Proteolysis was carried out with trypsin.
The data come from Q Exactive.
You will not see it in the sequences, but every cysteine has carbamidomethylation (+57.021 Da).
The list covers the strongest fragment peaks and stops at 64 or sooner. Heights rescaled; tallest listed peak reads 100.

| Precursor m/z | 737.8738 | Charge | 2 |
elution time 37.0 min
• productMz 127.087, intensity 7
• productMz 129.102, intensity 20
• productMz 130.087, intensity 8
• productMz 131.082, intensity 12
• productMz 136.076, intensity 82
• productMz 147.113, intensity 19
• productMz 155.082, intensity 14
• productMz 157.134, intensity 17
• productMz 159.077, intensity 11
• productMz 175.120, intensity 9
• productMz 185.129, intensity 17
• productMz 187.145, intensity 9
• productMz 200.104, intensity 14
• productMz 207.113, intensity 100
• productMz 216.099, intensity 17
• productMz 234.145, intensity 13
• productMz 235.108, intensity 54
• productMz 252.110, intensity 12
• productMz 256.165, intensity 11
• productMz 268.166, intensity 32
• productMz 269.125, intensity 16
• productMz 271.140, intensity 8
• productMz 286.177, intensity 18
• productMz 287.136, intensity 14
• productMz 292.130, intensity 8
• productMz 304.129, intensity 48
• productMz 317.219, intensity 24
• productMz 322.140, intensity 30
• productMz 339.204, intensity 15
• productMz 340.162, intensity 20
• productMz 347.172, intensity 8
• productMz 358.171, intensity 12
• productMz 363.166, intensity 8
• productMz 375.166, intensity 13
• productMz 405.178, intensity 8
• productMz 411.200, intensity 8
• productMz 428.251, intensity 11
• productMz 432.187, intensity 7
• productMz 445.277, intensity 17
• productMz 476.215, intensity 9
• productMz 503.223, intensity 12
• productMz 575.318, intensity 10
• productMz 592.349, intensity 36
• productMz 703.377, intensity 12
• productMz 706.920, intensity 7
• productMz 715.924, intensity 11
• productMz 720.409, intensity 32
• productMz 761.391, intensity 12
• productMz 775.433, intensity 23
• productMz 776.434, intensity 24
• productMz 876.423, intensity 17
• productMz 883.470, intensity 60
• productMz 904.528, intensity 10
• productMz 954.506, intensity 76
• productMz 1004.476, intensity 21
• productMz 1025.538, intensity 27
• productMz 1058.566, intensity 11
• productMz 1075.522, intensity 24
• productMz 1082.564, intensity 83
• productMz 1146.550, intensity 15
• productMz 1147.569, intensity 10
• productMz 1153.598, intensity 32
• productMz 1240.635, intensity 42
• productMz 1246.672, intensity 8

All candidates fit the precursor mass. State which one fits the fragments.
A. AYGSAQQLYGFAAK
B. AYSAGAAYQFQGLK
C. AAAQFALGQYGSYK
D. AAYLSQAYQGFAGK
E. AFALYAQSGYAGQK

The answer is AYSAGAAYQFQGLK, option B. Number of matched b and y ions: 5 for A, 13 for B, 1 for C, 1 for D and 1 for E.

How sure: 0.99
Fragment annotation: 129.102 [y1-H2O], 130.087 [y1-NH3], 131.082 [internal-SA-CO], 136.076 [imm. Y], 147.113 [y1], 159.077 [internal-SA], 200.104 [internal-AGA], 207.113 [a2], 216.099 [internal-SAG], 235.108 [b2], 271.140 [internal-AGAA], 287.136 [internal-SAGA], 292.130 [internal-YQ], 304.129 [b3-H2O], 317.219 [y3], 322.140 [b3], 363.166 [internal-AYQ], 375.166 [b4-H2O], 428.251 [y4-NH3], 432.187 [b5-H2O], 445.277 [y4], 503.223 [b6-H2O], 575.318 [y5-NH3], 592.349 [y5], 703.377 [y6-NH3], 720.409 [y6], 883.470 [y7], 954.506 [y8], 1025.538 [y9], 1082.564 [y10], 1153.598 [y11], 1240.635 [y12]